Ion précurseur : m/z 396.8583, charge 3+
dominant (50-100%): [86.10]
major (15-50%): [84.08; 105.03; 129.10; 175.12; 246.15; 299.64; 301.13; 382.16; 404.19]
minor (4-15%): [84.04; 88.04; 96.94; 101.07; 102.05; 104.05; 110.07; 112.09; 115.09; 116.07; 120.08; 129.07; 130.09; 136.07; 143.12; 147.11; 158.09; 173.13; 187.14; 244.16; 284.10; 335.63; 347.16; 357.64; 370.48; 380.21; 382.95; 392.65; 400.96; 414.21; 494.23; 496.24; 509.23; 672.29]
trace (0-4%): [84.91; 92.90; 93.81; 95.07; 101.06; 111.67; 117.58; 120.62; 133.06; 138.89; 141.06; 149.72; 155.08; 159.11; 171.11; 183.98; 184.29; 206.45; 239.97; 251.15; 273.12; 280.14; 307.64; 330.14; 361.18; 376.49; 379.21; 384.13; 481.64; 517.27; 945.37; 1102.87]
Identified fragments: 175.12 [y1]; 347.16 [y3]; 404.19 [y4]; 517.27 [y5]; 301.13 [b2]; 414.21 [b3]; 672.29 [b5]; 158.09 [y1-NH3]; 273.12 [y2-NH3]; 330.14 [y3-NH3]; 509.23 [internal-HLEE]; 84.04 [imm. E-H2O]; 86.10 [imm. L/I]; 88.04 [imm. D]; 102.05 [imm. E]; 110.07 [imm. H]; 112.09 [imm. R-NH3]; 136.07 [imm. Y]
Leading candidate: YHLEEIGGDR (confident, 99%)
Modifications: none | Molecular formula: C51H77N15O18 | Precursor mass error: -3.4 ppm | Matched intensity: 41% | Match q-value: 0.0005 | Protein: Putative Heat shock protein Hsp20 (NITMOv2_0607, A0A0K2G7W0) | Protein positions: 92-101 | Observed mass: 1187.553 Da | Residues whose order the peaks leave open: Y1-H2, G8-D9

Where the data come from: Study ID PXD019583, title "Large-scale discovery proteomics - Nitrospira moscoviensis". Material from Nitrospira moscoviensis was analysed. The sample: run type: fraction series; strain: M-1; genome: NZ_CP011801.1; material: cells; medium: NOB mineral salts medium with nitrite; setting: membrane bioreactor, steady state; extract: soluble protein fraction, high pH reversed-phase fractionated; fraction: high pH fraction 2. The digest was prepared with trypsin. Acquisition instrument: Q Exactive.